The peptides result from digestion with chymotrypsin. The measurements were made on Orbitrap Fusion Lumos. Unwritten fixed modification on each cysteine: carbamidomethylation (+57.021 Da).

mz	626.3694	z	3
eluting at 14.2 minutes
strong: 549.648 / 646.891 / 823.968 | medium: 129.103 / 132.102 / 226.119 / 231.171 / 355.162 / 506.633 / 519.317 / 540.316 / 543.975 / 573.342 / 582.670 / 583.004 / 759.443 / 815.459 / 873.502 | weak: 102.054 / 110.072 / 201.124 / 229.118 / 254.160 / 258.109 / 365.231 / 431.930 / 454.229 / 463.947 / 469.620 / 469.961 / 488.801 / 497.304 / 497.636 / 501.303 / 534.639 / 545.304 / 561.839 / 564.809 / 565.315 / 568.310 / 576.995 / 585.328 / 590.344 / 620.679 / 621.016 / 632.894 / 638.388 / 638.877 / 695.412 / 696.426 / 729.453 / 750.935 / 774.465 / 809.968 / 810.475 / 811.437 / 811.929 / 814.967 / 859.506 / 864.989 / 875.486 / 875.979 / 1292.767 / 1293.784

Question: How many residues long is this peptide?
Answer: The peptide has 16 residues.

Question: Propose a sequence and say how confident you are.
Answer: RPKHPIKHQGLPQEVL
Probability: 0.99

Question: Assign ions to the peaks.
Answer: [(102.054, "imm(E)"), (110.072, "imm(H)"), (132.102, "y1"), (201.124, "int. EV-CO"), (226.119, "int. PQ"), (229.118, "int. EV"), (231.171, "y2"), (254.160, "b2"), (258.109, "int. QE"), (355.162, "int. PQE"), (365.231, "b6++"), (454.229, "int. PQEV"), (488.801, "b8-H2O++"), (501.303, "b4-H2O"), (519.317, "b4"), (561.839, "b9++"), (585.328, "y5"), (590.344, "b10++"), (646.891, "b11++"), (695.412, "b12++"), (729.453, "b6"), (750.935, "b13-NH3++"), (759.443, "b13++"), (814.967, "b14-H2O++"), (815.459, "b14-NH3++"), (823.968, "b14++"), (864.989, "b15-NH3++"), (873.502, "b15++"), (1292.767, "b11")]

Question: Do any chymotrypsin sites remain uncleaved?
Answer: Missed sites: 0.

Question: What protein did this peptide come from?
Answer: Alpha-S1-casein (CSN1S1, P02662, Bos taurus), residues 16 to 31.